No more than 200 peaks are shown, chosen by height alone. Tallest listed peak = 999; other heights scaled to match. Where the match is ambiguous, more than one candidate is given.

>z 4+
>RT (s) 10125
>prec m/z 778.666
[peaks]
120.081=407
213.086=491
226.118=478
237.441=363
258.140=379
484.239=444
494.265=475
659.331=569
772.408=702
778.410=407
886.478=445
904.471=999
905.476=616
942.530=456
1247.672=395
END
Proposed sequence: KGSGTIDIVAPLSGEIVNIEDVPDVVFAEK
Match confidence: tentative, 60%
Lower-ranked matches: other (tentative, 40%)
Fragment matches:
- y8, 904.471
- b8, 772.408
- y8 isotope, 905.476
- b7, 659.331
- internal PD, 213.086
- y4, 494.265
- b10, 942.530
- y8-H2O, 886.478
- internal PLSGE, 484.239
- Imm-F, 120.081
- y2-H2O, 258.140

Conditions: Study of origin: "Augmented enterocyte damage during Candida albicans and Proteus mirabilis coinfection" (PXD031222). Species in the dataset: Candida albicans and Proteus mirabilis HI4320. Sample conditions: strain: HI4320; medium: KBM cell culture medium; treatment: none (unconditioned medium); time: 5 h. Enzyme used for proteolysis: trypsin. The experiment used Q Exactive HF as its mass spectrometer.